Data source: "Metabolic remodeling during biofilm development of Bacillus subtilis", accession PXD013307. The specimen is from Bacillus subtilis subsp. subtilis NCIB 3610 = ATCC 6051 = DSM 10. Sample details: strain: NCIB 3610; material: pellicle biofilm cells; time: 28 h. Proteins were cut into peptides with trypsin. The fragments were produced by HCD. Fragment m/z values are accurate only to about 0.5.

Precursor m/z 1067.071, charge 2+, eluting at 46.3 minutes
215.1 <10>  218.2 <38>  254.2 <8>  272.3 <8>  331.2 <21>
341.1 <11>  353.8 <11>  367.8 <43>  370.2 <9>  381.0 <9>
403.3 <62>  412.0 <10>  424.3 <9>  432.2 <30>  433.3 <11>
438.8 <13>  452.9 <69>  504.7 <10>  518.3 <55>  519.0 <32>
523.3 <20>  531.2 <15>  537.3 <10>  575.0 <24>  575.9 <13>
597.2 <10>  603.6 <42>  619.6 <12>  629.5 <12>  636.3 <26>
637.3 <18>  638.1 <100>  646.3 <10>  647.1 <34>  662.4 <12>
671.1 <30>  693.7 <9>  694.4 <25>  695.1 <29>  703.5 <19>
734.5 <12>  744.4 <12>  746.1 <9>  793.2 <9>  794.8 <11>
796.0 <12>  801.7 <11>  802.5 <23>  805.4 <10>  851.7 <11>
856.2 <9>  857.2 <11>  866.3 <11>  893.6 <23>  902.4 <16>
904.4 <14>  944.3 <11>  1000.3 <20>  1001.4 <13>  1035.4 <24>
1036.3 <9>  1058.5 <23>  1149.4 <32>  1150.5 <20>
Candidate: RPGIIVGYSGPNEFDVTIAK (0.99)
Mods: none
Molecular formula: C97H153N25O29
Protein match: PemK domain protein (zpaH, S5E0Y1)
Taxon: Bacillus subtilis
Peak labels: 218.2 y2; 331.2 y3; 432.2 y4; 531.2 y5; 646.3 y6; 254.2 b2; 424.3 b4; 537.3 b5; 636.3 b6; 1000.3 b10; 904.4 y8-18; 433.3 y4 13C; 1001.4 b10 13C